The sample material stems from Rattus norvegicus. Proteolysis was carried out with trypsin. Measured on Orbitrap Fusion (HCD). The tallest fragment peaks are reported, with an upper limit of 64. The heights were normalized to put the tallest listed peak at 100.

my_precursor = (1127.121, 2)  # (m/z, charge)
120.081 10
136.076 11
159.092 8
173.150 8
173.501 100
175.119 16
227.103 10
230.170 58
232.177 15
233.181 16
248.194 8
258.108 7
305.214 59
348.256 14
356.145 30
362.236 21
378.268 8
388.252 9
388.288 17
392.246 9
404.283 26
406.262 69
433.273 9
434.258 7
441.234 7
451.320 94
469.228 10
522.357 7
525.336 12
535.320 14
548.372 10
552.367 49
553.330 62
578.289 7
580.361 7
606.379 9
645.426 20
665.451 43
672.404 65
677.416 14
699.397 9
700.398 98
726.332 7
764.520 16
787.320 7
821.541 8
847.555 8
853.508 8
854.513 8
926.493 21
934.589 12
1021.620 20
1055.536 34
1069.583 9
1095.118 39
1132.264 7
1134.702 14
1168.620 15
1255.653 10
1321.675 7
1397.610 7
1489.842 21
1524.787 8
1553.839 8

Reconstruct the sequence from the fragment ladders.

Precursor m/z 1127.121, charge 2+, neutral mass 2252.227 Da.

y-ion ladder, read starting at the C-terminus, from H2O plus a proton (19.018):
y1 451.320: +432.302 = K(+304.21)
y2 552.367: +101.047 = T
y3 665.451: +113.084 = L/I
y4 764.520: +99.069 = V
y ion 1553.839: +789.319 = a gap of unknown composition
Going from the last y ion to the whole peptide (MH+): 699.40 = a gap of unknown composition

b-ion ladder, read starting at the N-terminus, from a single proton (1.007):
b1 406.262: +405.255 = T with the terminal +304.21
b2 553.330: +147.068 = F
b3 700.398: +147.068 = F
b5 926.493: +226.095 = a gap consistent with E + P
b6 1055.536: +129.043 = E
b7 1168.620: +113.084 = L/I
b8 1255.653: +87.033 = S

Joining the ladders at b 1255.653 and y 764.520: 234.07 = a gap consistent with M(+15.99) + S

Sequence with mass gaps: (+304.21)-TFF{226.095}ELS{234.07}VLTK(+304.21). Each L may be isoleucine.

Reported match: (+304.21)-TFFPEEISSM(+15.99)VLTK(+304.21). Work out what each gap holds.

Gap 226.095 -> PE (226.095)
Gap 234.07 -> SM(+15.99) (234.067)
The peptide's calculated mass is 2252.226 Da.

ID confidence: very strong
Annotation: 700.398 = b3, 451.320 = y1, 406.262 = b1, 672.404 = a3, 553.330 = b2, 305.214 = intact tag, 552.367 = y2, 665.451 = y3, 1095.118 = precursor-CH4SO^2, 1055.536 = b6, 356.145 = internal-PEE, 926.493 = b5, 1489.842 = y11-CH4SO, 1021.620 = y7-CH4SO, 764.520 = y4, 1168.620 = b7, 1134.702 = y8-CH4SO, 535.320 = b2-H2O, 525.336 = a2, 934.589 = y6-CH4SO, 469.228 = internal-PEEI, 227.103 = internal-PE, 120.081 = immonium F, 1255.653 = b8, 847.555 = y5-CH4SO, 1553.839 = y11, 1524.787 = b11-CH4SO, 378.268 = a1